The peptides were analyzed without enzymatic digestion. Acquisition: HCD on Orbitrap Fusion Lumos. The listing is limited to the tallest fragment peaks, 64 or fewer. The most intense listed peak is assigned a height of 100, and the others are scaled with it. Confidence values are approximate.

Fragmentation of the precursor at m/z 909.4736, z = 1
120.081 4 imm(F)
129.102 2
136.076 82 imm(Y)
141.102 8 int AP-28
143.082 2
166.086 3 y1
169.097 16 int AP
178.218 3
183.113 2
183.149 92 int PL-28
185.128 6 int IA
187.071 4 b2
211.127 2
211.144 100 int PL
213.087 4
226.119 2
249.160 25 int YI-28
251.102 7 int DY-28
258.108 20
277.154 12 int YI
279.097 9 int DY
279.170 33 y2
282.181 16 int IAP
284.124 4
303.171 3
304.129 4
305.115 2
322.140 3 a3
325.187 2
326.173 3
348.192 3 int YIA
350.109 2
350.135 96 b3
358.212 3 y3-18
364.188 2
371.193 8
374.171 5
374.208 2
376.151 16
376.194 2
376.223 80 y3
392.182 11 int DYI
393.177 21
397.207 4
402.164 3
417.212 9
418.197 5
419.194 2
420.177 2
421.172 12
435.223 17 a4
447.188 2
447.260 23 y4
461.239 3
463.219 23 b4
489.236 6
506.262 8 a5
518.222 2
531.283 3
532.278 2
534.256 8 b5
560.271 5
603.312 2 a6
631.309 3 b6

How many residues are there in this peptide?
8 residues long.

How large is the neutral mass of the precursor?
Neutral mass = 1 × (m/z − 1.00728) = 908.466 Da.

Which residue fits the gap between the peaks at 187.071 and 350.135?
Between the peaks lies a gap of 163.064, matching tyrosine (Y), for which the residue mass is 163.063.

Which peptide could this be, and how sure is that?
- ADYIAPLF, 0.99

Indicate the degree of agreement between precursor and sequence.
The calculated m/z equals 909.4716; accordingly, the error equals +2.1 ppm.

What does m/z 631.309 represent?
The peak at m/z 631.309 is the ion b6, which here means the first 6 residues (ADYIAP), charge 1+.